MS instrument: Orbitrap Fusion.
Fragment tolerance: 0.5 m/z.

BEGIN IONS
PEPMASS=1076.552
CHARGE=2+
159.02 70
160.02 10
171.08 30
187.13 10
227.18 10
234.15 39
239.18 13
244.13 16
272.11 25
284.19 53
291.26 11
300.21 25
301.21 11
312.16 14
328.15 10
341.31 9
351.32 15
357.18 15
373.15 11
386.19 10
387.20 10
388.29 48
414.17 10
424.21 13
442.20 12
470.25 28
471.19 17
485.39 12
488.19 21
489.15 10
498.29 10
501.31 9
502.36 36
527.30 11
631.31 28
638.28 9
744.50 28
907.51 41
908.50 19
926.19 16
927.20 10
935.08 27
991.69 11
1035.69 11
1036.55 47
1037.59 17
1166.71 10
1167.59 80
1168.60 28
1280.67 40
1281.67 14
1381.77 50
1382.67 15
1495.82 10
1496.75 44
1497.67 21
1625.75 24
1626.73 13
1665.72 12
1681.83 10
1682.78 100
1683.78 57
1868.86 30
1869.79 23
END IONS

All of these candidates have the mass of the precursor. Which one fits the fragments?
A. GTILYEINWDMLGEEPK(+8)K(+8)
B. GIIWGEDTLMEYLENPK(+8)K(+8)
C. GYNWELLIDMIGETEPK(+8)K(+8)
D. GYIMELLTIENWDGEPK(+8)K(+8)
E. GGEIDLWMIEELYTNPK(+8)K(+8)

Choose B, GIIWGEDTLMEYLENPK(+8)K(+8). Matched ions (b and y): 4 for A, 20 for B, 2 for C, 2 for D and 6 for E.

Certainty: 0.99
Assigned peaks: 1682.78 = y14 | 1167.59 = y9 | 159.02 = imm. W | 1683.78 = y14 isotope | 284.19 = b3 | 1381.77 = y11 | 388.29 = y3 | 1036.55 = y8 | 1496.75 = y12 | 907.51 = y7 | 1280.67 = y10 | 502.36 = y4 | 171.08 = b2 | 1868.86 = y15 | 631.31 = y5 | 744.50 = y6 | 1168.60 = y9 isotope | 470.25 = b4 | 935.08 = y15^2 | 1625.75 = y13 | 1869.79 = y15 isotope | 1497.67 = y12 isotope | 908.50 = y7 isotope | 1037.59 = y8 isotope | 1382.67 = y11 isotope | 1281.67 = y10 isotope | 1626.73 = y13 isotope | 442.20 = a4 | 485.39 = y4-NH3 | 1665.72 = y14-NH3 | 291.26 = y2 | 527.30 = b5 | 991.69 = y16^2 | 638.28 = b6-H2O